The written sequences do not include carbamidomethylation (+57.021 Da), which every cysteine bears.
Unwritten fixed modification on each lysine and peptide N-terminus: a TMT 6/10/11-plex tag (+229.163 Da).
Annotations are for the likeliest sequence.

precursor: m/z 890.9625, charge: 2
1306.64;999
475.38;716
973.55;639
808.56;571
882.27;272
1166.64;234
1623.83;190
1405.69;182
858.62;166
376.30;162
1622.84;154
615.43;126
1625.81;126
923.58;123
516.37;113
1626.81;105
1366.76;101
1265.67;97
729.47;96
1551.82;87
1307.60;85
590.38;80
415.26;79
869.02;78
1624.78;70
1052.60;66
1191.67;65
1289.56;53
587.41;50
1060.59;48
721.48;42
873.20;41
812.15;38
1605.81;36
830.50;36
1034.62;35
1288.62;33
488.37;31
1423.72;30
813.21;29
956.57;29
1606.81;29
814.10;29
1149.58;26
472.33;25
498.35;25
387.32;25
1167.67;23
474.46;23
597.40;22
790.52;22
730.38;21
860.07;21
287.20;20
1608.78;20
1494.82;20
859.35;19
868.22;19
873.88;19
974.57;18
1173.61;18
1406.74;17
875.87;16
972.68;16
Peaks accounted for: 376.30: y1 +K; 475.38: y2 +V; 590.38: y3 +D; 721.48: y4 +M; 808.56: y5 +S; 923.58: y6 +D; 1052.60: y7 +E; 1166.64: y8 +N; 1265.67: y9 +V; 1366.76: y10 +T; 1494.82: y11 +Q; 287.20: b1 +G; 415.26: b2 +Q; 516.37: b3 +T; 615.43: b4 +V; 729.47: b5 +N; 858.62: b6 +E; 973.55: b7 +D; 1060.59: b8 +S; 1191.67: b9 +M; 1306.64: b10 +D; 1405.69: b11 +V; 790.52: y5-H2O; 1034.62: y7-H2O; 1149.58: y8-NH3; 498.35: b3-H2O; 597.40: b4-H2O; 956.57: b7-NH3; 1173.61: b9-H2O; 1288.62: b10-H2O; 1289.56: b10-NH3; 387.32: a2; 488.37: a3; 587.41: a4; 830.50: a6; 882.27: precursor-H2O 2+; 730.38: b5 isotope; 974.57: b7 isotope; 1167.67: y8 isotope; 1307.60: b10 isotope; 1406.74: b11 isotope
Likeliest peptide: GQTVNEDSMDVK
Estimated confidence: firm
Modified residues: only the fixed ones
Chemical formula: C68[13C]8H127N17[15N]2O27S
Precursor mass error: +1.5 ppm
Share of listed intensity explained: 82%
Cleavages seen: 11 of 11
Taxon: Homo sapiens
Precursor neutral mass: 1779.910 Da
Order not fixed by the main ion series: none

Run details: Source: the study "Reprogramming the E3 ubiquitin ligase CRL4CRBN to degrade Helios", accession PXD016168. In terms of species, the sample is from Homo sapiens. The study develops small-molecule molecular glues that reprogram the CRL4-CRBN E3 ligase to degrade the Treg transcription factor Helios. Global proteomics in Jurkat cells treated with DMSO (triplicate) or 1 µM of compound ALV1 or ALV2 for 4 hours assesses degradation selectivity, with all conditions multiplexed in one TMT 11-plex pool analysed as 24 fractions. The sample: run type: fraction series; strain: Jurkat; material: cells; health: T-cell acute lymphoblastic leukemia cell line; time: 4 hours; tmt channels: vehicle (DMSO) x3, ALV1 1 µM, ALV2 1 µM; fraction: 16. Digestion protease: trypsin. Fragmentation was carried out by CID, with Orbitrap Fusion Lumos as the instrument. Fragment m/z values are accurate only to about 0.5.